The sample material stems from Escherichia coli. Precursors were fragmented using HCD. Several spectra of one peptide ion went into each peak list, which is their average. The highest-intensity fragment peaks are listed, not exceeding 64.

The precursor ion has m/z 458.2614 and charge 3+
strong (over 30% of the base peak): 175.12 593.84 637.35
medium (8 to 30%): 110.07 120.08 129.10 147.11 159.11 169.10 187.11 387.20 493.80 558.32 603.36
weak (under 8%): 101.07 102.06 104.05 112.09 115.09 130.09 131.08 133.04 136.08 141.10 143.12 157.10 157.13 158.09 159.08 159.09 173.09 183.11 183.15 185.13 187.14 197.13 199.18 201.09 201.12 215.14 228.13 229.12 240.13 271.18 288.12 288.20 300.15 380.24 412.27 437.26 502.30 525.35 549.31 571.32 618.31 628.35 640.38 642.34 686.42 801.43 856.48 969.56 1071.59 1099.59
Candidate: VSAELNRPFAIR - 99%
Share of listed intensity explained: 69%
Protein: AsmA family protein YhjG (yhjG, P37645)
Residues: 42-53
Protein's organism: Escherichia coli
Fragment annotation: {"102.06": "immonium E", "112.09": "immonium R-NH3", "120.08": "immonium F", "131.08": "int. SA-CO", "157.13": "int. AI-CO", "158.09": "y(1)-NH3", "159.08": "int. SA", "159.11": "a(2)", "169.10": "b(2)-H2O", "173.09": "int. AE-CO", "175.12": "y(1)", "185.13": "int. AI", "187.11": "b(2)", "201.09": "int. AE", "228.13": "int. LN", "240.13": "b(3)-H2O", "271.18": "y(2)-NH3", "288.12": "int. SAE", "288.20": "y(2)", "380.24": "y(6)(2+)", "437.26": "y(7)(2+)", "493.80": "y(8)(2+)", "549.31": "y(9)-H2O(2+)", "558.32": "y(9)(2+)", "593.84": "y(10)(2+)", "603.36": "y(5)", "628.35": "y(11)-H2O(2+)", "637.35": "y(11)(2+)", "856.48": "y(7)-NH3", "969.56": "y(8)-NH3"}